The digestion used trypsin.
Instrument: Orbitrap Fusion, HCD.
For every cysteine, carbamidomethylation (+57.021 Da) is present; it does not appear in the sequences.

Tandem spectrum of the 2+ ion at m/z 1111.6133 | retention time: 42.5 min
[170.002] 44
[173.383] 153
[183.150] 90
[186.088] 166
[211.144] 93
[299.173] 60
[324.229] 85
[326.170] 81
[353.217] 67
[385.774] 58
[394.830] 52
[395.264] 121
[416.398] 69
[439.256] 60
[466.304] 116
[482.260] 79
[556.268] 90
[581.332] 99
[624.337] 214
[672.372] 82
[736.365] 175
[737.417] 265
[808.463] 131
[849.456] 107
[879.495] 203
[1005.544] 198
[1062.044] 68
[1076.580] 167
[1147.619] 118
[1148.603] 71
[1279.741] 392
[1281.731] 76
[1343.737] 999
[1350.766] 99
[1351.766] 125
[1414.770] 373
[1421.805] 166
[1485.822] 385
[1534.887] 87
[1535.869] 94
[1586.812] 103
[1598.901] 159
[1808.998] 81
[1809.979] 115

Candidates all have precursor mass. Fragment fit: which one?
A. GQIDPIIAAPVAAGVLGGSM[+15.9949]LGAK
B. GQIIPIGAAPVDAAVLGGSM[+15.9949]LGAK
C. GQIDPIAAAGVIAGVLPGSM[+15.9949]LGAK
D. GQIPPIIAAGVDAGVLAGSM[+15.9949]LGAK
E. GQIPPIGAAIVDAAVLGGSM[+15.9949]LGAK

Option A. A count of matched b and y ions gives 16 for A, 4 for B, 5 for C, 2 for D and 4 for E.

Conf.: near certain
Marked peaks: y15 = 1343.737 | y15-CH4SO = 1279.741 | y17 = 1485.822 | y16 = 1414.770 | b7 = 737.417 | b6 = 624.337 | b9 = 879.495 | y11 = 1005.544 | y8 = 736.365 | y12 = 1076.580 | b2 = 186.088 | y18 = 1598.901 | b8 = 808.463 | int(PIIA) = 395.264 | y13 = 1147.619 | int(PIIAA) = 466.304 | y9 = 849.456 | int(PI) = 211.144 | int(PI-CO) = 183.150 | int(PII) = 324.229 | y15++ = 672.372 | int(IDP) = 326.170 | int(IAAP) = 353.217 | int(IDPI) = 439.256 | b3 = 299.173